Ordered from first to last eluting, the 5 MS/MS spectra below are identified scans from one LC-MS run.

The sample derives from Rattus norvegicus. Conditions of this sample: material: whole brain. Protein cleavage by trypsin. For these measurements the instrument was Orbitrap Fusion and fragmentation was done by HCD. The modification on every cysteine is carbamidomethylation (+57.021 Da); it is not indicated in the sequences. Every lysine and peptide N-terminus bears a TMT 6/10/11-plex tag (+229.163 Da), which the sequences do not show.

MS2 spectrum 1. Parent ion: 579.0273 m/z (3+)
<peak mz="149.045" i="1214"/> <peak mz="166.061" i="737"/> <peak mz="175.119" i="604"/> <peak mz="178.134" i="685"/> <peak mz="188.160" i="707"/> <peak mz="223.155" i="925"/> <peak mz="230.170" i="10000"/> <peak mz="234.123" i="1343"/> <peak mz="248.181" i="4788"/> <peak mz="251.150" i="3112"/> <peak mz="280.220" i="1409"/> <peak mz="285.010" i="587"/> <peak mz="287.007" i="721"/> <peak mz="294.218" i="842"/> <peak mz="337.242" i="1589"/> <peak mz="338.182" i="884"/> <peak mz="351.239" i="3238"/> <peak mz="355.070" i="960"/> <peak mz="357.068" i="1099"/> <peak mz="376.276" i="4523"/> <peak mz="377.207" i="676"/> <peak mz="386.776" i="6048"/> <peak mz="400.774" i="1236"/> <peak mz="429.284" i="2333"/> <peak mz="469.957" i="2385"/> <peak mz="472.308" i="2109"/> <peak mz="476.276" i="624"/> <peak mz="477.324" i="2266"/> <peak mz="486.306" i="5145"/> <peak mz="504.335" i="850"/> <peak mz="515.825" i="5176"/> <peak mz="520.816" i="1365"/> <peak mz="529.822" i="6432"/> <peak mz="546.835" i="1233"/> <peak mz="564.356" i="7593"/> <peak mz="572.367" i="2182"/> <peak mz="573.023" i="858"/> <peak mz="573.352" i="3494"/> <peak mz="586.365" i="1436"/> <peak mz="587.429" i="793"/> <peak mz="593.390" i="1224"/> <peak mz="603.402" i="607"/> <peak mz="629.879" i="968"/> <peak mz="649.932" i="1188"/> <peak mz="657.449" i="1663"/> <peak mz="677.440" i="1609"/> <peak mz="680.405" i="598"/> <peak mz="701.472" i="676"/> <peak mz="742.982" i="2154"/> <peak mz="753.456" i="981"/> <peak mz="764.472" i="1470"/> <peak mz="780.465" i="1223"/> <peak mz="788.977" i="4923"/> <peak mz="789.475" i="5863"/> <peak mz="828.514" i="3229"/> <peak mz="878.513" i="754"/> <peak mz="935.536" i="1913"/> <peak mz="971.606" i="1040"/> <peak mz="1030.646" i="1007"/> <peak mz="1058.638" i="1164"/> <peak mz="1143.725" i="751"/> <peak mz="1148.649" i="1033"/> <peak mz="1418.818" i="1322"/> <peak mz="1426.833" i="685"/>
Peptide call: KNVGNSISTK
ID confidence: 0.99
Modifications: only the fixed ones
Elemental formula: C67[13C]12H138N17[15N]3O22
From protein: Protein 4.2 (Epb42, A6HPL9)
Neutral mass: 1734.060 Da
Peak identities: whole tag (230.170) | b1++ (294.218) | b2++ (351.239) | y1+ (376.276) | b3++ (400.774) | b4++ (429.284) | y2+ (477.324) | b5++ (486.306) | b6-H2O++ (520.816) | b6++ (529.822) | y3+ (564.356) | precursor-H2O+++ (573.023) | precursor-NH3+++ (573.352) | b7++ (586.365) | b1+ (587.429) | b8++ (629.879) | y4+ (677.440) | b9++ (680.405) | b2+ (701.472) | y5+ (764.472) | y6+ (878.513) | y7+ (935.536) | b5+ (971.606) | a6+ (1030.646) | b6+ (1058.638) | y9+ (1148.649)

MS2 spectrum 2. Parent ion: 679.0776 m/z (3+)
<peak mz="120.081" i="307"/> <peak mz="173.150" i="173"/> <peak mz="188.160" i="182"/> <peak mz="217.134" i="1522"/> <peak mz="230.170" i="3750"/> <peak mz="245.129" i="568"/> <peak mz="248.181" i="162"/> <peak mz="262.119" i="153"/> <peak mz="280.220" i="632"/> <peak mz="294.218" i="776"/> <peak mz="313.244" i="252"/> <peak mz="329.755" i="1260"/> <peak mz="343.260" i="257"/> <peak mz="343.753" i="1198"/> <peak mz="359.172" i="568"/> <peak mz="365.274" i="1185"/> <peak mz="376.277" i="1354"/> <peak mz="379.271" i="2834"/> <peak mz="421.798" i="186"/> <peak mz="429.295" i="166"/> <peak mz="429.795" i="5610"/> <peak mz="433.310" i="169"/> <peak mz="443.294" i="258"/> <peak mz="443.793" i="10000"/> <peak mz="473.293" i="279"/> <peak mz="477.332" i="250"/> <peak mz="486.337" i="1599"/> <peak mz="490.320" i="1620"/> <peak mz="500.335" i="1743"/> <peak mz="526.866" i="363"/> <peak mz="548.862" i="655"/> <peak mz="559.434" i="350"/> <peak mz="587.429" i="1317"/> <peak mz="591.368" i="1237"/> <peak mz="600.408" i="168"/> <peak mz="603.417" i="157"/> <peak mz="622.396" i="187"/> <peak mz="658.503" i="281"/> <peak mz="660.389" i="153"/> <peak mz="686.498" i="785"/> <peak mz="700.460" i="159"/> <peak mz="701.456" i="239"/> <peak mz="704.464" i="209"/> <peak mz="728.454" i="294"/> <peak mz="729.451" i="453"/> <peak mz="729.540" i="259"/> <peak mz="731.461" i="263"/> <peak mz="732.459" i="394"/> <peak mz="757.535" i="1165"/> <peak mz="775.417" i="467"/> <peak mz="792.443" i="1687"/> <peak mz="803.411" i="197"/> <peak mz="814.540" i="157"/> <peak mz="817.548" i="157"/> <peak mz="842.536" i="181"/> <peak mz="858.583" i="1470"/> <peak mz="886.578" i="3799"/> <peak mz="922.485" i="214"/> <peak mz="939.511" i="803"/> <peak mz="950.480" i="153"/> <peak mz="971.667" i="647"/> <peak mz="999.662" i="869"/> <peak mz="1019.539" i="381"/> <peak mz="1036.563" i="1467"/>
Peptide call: KVAEIPFNSTNK
ID confidence: 0.99
Modifications: only the fixed ones
Elemental formula: C84[13C]12H158N19[15N]3O25
Neutral mass: 2034.211 Da
Peak identities: immonium F (120.081) | internal-PF-CO (217.134) | whole tag (230.170) | internal-PF (245.129) | internal-FN (262.119) | b1++ (294.218) | b2++ (343.753) | internal-PFN (359.172) | y1+ (376.277) | b3++ (379.271) | b4++ (443.793) | y2-NH3+ (473.293) | y2+ (490.320) | b5++ (500.335) | b6++ (548.862) | a1+ (559.434) | b1+ (587.429) | y3+ (591.368) | b7++ (622.396) | a2+ (658.503) | y4-H2O+ (660.389) | b2+ (686.498) | a3+ (729.540) | b3+ (757.535) | y5-NH3+ (775.417) | y5+ (792.443) | a4+ (858.583) | b4+ (886.578) | y6-NH3+ (922.485) | y6+ (939.511) | a5+ (971.667) | b5+ (999.662) | y7-NH3+ (1019.539) | y7+ (1036.563)

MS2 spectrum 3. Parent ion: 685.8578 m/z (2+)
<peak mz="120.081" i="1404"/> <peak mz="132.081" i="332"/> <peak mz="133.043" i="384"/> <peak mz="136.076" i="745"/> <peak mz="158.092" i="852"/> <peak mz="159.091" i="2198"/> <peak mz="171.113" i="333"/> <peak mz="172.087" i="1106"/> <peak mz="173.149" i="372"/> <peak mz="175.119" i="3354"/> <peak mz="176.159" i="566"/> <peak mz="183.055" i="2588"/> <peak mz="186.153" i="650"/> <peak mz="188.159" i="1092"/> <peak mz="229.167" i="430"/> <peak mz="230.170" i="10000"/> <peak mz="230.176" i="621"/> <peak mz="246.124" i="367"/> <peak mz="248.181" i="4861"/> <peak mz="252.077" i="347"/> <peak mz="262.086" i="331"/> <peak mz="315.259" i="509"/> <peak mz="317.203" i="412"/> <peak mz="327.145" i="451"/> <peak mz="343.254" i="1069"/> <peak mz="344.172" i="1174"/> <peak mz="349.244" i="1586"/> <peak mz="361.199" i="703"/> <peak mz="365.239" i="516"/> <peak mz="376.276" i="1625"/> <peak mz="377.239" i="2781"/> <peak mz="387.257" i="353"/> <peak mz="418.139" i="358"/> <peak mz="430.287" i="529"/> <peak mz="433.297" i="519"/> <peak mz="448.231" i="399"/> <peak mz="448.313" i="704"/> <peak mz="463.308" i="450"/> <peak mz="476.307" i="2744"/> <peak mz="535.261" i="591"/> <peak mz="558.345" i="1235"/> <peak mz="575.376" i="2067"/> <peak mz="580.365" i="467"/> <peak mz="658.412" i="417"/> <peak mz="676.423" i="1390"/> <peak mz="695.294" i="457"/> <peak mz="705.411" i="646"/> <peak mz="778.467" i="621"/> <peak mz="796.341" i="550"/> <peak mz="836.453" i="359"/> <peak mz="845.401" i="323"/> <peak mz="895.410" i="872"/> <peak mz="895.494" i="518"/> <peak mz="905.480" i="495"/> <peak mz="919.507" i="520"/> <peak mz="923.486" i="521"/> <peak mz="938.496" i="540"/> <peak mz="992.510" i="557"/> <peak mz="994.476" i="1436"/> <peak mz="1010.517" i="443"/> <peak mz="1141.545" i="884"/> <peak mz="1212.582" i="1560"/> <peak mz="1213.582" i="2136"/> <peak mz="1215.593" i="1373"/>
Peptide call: FVVTCSSWR
ID confidence: 0.99
Modifications: only the fixed ones
Elemental formula: C59[13C]4H96N15[15N]O16S
From protein: Peroxisomal carnitine O-octanoyltransferase (Crot, P11466)
Neutral mass: 1369.701 Da
Peak identities: immonium F (120.081) | immonium C(cam) (133.043) | y1-NH3+ (158.092) | immonium W (159.091) | y1+ (175.119) | whole tag (230.170) | y2-NH3+ (344.172) | a1+ (349.244) | y2+ (361.199) | b1+ (377.239) | y3+ (448.231) | a2+ (448.313) | b2+ (476.307) | y4+ (535.261) | b3+ (575.376) | b4-H2O+ (658.412) | b4+ (676.423) | y5+ (695.294) | y6+ (796.341) | b5+ (836.453) | y7+ (895.410) | a6+ (895.494) | b6-H2O+ (905.480) | b6+ (923.486) | b7-H2O+ (992.510) | y8+ (994.476) | b7+ (1010.517)

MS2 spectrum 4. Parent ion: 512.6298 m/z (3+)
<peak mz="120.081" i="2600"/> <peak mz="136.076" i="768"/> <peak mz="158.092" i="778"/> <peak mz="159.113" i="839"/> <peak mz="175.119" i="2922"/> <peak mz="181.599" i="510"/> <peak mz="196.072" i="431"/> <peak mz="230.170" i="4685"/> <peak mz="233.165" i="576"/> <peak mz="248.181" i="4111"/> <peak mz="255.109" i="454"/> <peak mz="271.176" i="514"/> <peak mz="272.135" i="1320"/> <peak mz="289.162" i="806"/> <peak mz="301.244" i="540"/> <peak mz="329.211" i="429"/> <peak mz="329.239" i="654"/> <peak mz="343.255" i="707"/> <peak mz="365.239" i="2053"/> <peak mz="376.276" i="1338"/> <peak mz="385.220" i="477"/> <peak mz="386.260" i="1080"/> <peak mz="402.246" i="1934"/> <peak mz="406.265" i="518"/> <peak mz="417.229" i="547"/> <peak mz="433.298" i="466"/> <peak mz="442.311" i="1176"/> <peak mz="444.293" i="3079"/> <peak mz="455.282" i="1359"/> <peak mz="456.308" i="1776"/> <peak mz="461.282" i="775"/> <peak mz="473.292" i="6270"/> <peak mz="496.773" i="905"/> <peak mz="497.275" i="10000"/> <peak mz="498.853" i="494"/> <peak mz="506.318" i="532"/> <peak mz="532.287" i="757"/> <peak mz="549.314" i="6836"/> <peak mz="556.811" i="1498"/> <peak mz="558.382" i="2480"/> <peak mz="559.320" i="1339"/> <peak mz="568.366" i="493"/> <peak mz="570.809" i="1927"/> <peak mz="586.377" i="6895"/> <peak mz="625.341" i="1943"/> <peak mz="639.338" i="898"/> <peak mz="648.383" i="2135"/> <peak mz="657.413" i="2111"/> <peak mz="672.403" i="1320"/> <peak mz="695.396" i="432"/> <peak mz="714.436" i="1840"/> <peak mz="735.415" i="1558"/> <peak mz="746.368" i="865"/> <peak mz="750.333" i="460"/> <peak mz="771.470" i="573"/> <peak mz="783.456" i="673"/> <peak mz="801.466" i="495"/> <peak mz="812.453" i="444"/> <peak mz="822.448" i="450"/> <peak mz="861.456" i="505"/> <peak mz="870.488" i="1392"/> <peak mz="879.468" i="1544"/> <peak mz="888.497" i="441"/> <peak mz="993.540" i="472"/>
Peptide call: VGSLAGSSVFLNR
ID confidence: 0.99
Modifications: only the fixed ones
Elemental formula: C65[13C]4H115N18[15N]O20
From protein: Metal transporter (Cnnm1, A0A8I6ATT3)
Neutral mass: 1534.868 Da
Peak identities: immonium F (120.081) | y1-NH3+ (158.092) | y1+ (175.119) | whole tag (230.170) | y2-NH3+ (272.135) | y2+ (289.162) | a1+ (301.244) | b1+ (329.239) | y3-NH3+ (385.220) | b2+ (386.260) | y3+ (402.246) | b3-H2O+ (455.282) | b3+ (473.292) | y4-NH3+ (532.287) | y4+ (549.314) | a4+ (558.382) | b4-H2O+ (568.366) | b4+ (586.377) | y5+ (648.383) | b5+ (657.413) | b6+ (714.436) | y6+ (735.415) | b7-H2O+ (783.456) | b7+ (801.466) | y7+ (822.448) | y8-H2O+ (861.456) | b8-H2O+ (870.488) | y8+ (879.468) | b8+ (888.497)

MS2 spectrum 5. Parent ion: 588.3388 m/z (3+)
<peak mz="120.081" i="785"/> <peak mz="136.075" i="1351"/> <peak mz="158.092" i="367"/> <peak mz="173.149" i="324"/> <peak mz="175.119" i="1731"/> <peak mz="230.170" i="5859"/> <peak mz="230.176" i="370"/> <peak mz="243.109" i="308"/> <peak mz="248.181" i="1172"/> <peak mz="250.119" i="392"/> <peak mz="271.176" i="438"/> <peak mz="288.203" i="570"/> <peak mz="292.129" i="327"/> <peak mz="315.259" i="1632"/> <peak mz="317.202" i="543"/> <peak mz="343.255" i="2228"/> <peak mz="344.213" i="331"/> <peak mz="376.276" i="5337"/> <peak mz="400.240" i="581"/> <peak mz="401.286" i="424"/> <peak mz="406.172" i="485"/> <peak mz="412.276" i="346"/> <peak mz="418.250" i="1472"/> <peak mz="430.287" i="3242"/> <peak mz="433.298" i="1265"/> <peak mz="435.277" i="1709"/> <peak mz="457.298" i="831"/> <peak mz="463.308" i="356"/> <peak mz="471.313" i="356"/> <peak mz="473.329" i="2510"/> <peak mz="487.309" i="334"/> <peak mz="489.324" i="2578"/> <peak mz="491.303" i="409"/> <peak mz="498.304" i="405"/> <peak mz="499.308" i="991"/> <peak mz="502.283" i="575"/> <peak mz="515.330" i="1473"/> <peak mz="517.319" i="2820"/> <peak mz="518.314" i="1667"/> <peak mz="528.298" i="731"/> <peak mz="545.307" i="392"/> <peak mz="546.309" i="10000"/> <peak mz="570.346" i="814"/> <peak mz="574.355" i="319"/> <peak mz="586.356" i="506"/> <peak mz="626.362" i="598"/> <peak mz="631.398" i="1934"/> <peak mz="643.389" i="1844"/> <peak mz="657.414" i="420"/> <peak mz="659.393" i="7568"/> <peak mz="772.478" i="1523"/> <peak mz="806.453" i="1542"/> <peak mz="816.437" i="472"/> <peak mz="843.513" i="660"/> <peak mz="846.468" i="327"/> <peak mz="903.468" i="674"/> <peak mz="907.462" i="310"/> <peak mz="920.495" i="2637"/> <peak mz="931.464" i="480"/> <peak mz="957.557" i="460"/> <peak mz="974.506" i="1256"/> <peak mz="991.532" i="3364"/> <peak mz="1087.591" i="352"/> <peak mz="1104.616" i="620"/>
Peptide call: STQLLANYQNLLR
ID confidence: 0.99
Modifications: only the fixed ones
Elemental formula: C75[13C]4H132N21[15N]O23
From protein: Spectrin repeat containing nuclear envelope protein 1 (Syne1, A0ABK0LEP2)
Neutral mass: 1761.995 Da
Peak identities: immonium Y (136.075) | y1-NH3+ (158.092) | y1+ (175.119) | whole tag (230.170) | internal-QN (243.109) | y2-NH3+ (271.176) | y2+ (288.203) | internal-YQ (292.129) | b1+ (317.202) | b2-H2O+ (400.240) | y3+ (401.286) | internal-NYQ (406.172) | b2+ (418.250) | y4-NH3+ (498.304) | y4+ (515.330) | a3+ (518.314) | b3-H2O+ (528.298) | b3+ (546.309) | y5-NH3+ (626.362) | a4+ (631.398) | y5+ (643.389) | b4+ (659.393) | b5+ (772.478) | y6+ (806.453) | b6+ (843.513) | y7-NH3+ (903.468) | y7+ (920.495) | b7+ (957.557) | y8-NH3+ (974.506) | y8+ (991.532) | y9-NH3+ (1087.591) | y9+ (1104.616)